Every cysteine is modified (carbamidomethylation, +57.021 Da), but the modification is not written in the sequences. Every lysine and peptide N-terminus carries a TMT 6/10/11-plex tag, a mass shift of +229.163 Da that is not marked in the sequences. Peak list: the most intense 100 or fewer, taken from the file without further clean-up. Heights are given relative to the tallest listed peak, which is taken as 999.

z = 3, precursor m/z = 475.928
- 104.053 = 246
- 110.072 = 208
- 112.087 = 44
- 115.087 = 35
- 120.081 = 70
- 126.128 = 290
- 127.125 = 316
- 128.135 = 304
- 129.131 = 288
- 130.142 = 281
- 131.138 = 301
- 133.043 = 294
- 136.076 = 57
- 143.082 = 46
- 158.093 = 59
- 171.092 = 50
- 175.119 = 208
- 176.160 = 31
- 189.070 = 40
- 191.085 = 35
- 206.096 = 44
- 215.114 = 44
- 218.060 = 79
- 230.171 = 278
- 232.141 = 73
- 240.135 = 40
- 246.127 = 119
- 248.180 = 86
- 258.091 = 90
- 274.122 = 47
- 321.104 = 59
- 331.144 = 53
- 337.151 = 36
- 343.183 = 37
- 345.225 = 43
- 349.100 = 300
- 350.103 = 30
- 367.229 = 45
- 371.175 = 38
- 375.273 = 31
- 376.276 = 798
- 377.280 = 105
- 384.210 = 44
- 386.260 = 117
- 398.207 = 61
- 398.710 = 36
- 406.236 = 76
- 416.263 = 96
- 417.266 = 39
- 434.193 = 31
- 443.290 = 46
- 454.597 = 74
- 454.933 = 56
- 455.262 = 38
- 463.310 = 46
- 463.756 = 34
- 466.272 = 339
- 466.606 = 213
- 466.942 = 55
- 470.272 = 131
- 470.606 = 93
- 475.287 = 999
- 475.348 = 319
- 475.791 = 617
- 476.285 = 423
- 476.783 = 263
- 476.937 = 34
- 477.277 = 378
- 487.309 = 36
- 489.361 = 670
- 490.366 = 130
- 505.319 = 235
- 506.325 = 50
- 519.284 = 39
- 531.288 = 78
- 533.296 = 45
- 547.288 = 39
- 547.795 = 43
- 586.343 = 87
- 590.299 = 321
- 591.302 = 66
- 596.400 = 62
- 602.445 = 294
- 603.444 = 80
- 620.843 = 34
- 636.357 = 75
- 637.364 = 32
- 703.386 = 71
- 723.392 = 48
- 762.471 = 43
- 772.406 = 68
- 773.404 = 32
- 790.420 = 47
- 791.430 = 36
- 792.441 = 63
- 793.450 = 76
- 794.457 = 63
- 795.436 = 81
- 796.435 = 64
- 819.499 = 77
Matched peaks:
- y1 +K, 376.276
- y2 +E, 505.319
- y3 +M, 636.357
- y4 +S, 723.392
- b4, 590.299
- b5 +I, 703.386
- b6 +S, 790.420
- y2-H2O, 487.309
- b6-H2O, 772.406
- immonium M, 104.053
- cleaved tag, 230.171
- tag reporter, 126.128
- tag reporter, 127.125
- tag reporter, 128.135
- tag reporter, 129.131
- tag reporter, 130.142
- tag reporter, 131.138
- y1 13C, 377.280
- y2 13C, 506.325
- b4 13C, 591.302
- y3 13C, 637.364
- b6-H2O 13C, 773.404
- b6 13C, 791.430
Top hit: STGDISMEK [near certain]
Mods: only the fixed ones; Formula: C54[13C]8H106N12[15N]2O21S; Calculated monoisotopic mass: 1424.7587 Da; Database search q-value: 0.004; Source protein: Serine/threonine-protein kinase N1 (Pkn1, Q63433); Protein positions: 547-555; Order not fixed by the main ion series: S1-D4

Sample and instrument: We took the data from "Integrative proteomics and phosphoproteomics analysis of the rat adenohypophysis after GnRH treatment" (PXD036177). The biological source of the sample is Rattus norvegicus. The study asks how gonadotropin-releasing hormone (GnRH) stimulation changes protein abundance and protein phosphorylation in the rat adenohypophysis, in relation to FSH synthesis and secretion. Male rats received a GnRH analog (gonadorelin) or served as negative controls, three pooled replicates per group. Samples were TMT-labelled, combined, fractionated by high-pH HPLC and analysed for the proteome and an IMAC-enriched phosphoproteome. Experimental condition: material: adenohypophysis; multiplexed conditions: negative control and GnRH (gonadorelin) treated. The protein sample was treated with trypsin for digestion. The instrument was Q Exactive HF, and the fragmentation method was HCD.